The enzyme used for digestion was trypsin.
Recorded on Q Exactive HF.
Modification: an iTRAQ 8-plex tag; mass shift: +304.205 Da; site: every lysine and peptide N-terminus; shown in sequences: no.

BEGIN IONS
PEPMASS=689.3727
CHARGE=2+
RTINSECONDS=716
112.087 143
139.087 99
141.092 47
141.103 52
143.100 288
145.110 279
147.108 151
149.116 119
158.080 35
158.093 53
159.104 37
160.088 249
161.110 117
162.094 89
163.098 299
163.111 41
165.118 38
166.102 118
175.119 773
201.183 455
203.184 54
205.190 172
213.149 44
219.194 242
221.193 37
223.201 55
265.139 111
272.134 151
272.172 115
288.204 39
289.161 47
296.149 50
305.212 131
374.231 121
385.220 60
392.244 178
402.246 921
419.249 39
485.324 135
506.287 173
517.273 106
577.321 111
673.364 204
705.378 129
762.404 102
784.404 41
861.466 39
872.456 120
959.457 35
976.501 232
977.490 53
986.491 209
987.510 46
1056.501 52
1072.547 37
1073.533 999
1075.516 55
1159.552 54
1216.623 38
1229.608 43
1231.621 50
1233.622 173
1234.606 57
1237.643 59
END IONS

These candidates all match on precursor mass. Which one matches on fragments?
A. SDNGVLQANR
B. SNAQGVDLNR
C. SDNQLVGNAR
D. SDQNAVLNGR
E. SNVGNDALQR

Option B, SNAQGVDLNR.

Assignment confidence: 99%
Fragment assignments: 402.246 y3; 175.119 y1; 976.501 b7; 986.491 y9; 673.364 y6; 392.244 b1; 506.287 b2; 272.134 y2-NH3; 112.087 imm R-NH3; 305.212 intact tag; 705.378 b4; 872.456 y8; 577.321 b3; 517.273 y4; 762.404 b5; 385.220 y3-NH3; 158.093 y1-NH3; 289.161 y2; 861.466 b6; 1072.547 b8-NH3